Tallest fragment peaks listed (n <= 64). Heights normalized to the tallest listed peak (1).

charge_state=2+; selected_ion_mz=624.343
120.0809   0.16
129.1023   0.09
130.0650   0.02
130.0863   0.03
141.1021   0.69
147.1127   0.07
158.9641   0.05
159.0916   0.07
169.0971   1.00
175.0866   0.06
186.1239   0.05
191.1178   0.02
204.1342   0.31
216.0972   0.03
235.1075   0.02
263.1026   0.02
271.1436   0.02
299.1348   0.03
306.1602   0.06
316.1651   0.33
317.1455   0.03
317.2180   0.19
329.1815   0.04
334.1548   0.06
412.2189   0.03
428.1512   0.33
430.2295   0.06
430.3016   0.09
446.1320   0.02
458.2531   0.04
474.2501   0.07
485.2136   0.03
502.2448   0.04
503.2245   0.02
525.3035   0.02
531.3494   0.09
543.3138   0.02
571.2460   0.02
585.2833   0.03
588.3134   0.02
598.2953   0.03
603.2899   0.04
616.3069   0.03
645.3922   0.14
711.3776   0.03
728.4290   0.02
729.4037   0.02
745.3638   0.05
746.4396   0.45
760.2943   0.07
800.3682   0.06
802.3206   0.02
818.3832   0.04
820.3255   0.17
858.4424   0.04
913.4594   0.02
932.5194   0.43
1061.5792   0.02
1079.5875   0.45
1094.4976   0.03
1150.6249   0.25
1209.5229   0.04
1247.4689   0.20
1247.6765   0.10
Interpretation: PAFWTNTLLGK (confidence 99%)
Theoretical neutral mass: 1246.6710 Da
Backbone bonds with an ion: 10 of 10
Protein match: dolichyl-phosphooligosaccharide-protein glycotransferase (NVIE_025270, A0A060HUN4)
Taxon: Nitrososphaera viennensis
Measured neutral mass: 1246.671 Da
Fragment ions: b_2 = 169.0971 | a_2 = 141.1021 | y_9 = 1079.5875 | y_7 = 746.4396 | y_8 = 932.5194 | b_3 = 316.1651 | y_2 = 204.1342 | y_10 = 1150.6249 | y_3 = 317.2180 | F immonium = 120.0809 | y_6 = 645.3922 | precursor = 1247.6765 | y_1-H2O = 129.1023 | y_5 = 531.3494 | y_4 = 430.3016 | a_4 = 474.2501 | y_1 = 147.1127 | W immonium = 159.0916 | b_7-H2O = 800.3682 | int. FW-CO = 306.1602 | int. TNTL = 430.2295 | int. FW = 334.1548 | y_2-H2O = 186.1239 | b_4 = 502.2448 | b_5 = 603.2899 | int. NTL = 329.1815 | y_8-NH3^2 = 458.2531 | b_7 = 818.3832 | y_1-NH3 = 130.0863 | int. TNT = 317.1455 | int. TNT-H2O = 299.1348 | int. TN = 216.0972 | b_5-H2O = 585.2833 | int. WTNT = 503.2245 | y_9-H2O = 1061.5792 | b_8-H2O = 913.4594 | y_7-H2O = 728.4290

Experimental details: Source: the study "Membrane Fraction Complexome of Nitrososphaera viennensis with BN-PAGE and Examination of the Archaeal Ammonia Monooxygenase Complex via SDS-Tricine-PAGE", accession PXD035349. In terms of species, the sample is from Nitrososphaera viennensis EN76. The digest was prepared with trypsin. Instrument of acquisition: Q Exactive HF. Charge deconvolution was applied to those fragments whose charge was readable.